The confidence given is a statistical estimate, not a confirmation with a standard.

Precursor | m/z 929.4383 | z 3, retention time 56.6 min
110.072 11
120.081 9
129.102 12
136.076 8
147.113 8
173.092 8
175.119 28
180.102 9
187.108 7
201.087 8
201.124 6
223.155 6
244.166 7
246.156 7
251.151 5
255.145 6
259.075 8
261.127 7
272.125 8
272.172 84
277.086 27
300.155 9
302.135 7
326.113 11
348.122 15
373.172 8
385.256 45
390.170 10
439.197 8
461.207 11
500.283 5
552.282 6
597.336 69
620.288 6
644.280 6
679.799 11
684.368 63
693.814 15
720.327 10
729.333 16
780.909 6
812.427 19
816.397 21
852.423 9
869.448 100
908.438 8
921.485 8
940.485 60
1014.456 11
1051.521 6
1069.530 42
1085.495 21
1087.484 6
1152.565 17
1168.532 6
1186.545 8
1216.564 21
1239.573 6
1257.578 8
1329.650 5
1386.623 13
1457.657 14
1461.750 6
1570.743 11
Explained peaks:
- 110.072: imm. H
- 173.092: AT internal
- 175.119: y1
- 187.108: b2
- 201.087: AE internal
- 201.124: TV internal
- 223.155: HL-CO internal
- 251.151: HL internal
- 255.145: y2-NH3
- 259.075: M[+15.9949]E-H2O internal
- 261.127: LM[+15.9949] internal
- 272.125: AEA internal
- 272.172: y2
- 277.086: M[+15.9949]E internal
- 302.135: b3
- 348.122: M[+15.9949]EA internal
- 373.172: ATAE internal
- 385.256: y3
- 390.170: LM[+15.9949]E internal
- 461.207: EALM[+15.9949] internal
- 500.283: y4
- 597.336: y5
- 620.288: b12-H2O^2
- 684.368: y6
- 693.814: b13^2
- 720.327: b14-H2O^2
- 729.333: b14^2
- 812.427: y7
- 852.423: y8-NH3
- 869.448: y8
- 940.485: y9
- 1014.456: b9
- 1051.521: y10-H2O
- 1069.530: y10
- 1085.495: b10
- 1152.565: y11-CH4SO
- 1168.532: b11-H2O
- 1186.545: b11
- 1216.564: y11
- 1239.573: b12-H2O
- 1257.578: b12
- 1329.650: y12
- 1386.623: b13
- 1457.657: b14
- 1570.743: b15
Assignment: VSDDTVM[+15.9949]HLATAEALM[+15.9949]EAGQSPDLPR [99%]
Error: +1.2 ppm; Intensity explained: 84%; Cleavages seen: 19 of 25; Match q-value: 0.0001; Source protein: ADP-ribosylhydrolase ARH1 (Adprh, P54923); Protein positions: 58-83

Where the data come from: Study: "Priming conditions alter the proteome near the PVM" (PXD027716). The sample derives from Mus musculus. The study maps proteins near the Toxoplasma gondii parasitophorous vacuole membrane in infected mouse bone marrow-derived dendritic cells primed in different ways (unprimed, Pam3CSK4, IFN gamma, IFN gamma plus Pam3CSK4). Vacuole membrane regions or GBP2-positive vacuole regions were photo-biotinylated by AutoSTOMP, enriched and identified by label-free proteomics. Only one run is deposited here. The sample: strain: T. gondii ME49 expressing GFP and luciferase; material: bone marrow-derived dendritic cells; treatment: Toxoplasma gondii infection; time: 2 h post-infection. Digestion enzyme: trypsin. Tandem mass spectra were obtained on Q Exactive HF by means of HCD fragmentation.